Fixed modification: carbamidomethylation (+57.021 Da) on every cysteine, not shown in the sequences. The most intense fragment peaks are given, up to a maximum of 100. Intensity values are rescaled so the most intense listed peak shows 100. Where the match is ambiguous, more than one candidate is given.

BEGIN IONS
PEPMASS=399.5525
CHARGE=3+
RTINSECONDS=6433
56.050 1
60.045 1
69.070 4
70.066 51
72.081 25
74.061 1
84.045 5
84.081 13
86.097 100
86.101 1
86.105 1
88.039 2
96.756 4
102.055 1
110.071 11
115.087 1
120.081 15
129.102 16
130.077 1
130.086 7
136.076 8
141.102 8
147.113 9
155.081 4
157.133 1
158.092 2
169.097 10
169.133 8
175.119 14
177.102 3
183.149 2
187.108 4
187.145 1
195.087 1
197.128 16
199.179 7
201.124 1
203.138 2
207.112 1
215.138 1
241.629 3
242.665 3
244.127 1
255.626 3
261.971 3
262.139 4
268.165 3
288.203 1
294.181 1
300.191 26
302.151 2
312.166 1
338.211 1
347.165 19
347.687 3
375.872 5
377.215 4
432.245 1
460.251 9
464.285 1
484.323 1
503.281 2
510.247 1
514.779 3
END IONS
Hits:
1. APGFAHLAAVDK	0.99
Chemical formula: C55H85N15O15
Monoisotopic mass: 1195.6350 Da
Error: +0.6 ppm
Share of listed intensity explained: 64%
Protein match: Complex I-49kD (TRIADDRAFT_49563, B3RIW6)
Precursor neutral mass: 1195.636 Da
Order not shown by the fragments: G3-A5, H6-L7, A9-V10
Labelled peaks:
immonium L/I 86.097
immonium P 70.066
immonium V 72.081
y1-H2O 129.102
immonium F 120.081
immonium K-NH3 84.081
immonium H 110.071
b2 169.097
y1 147.113
a2 141.102
y1-NH3 130.086
y11^3 375.872
y7^2 377.215
y2 262.139
int PG 155.081
b7^2 347.687
y10^2 514.779
y5 503.281
immonium D 88.039
int PGF 302.151
y1^2 74.061
int PGFAH 510.247
y4 432.245
y2-H2O 244.127

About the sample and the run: The sample was sourced from Trichoplax sp. H2. Conditions of this sample: material: whole animals. The protease here was trypsin. The measurements used Q Exactive as the mass spectrometer and HCD for fragmentation.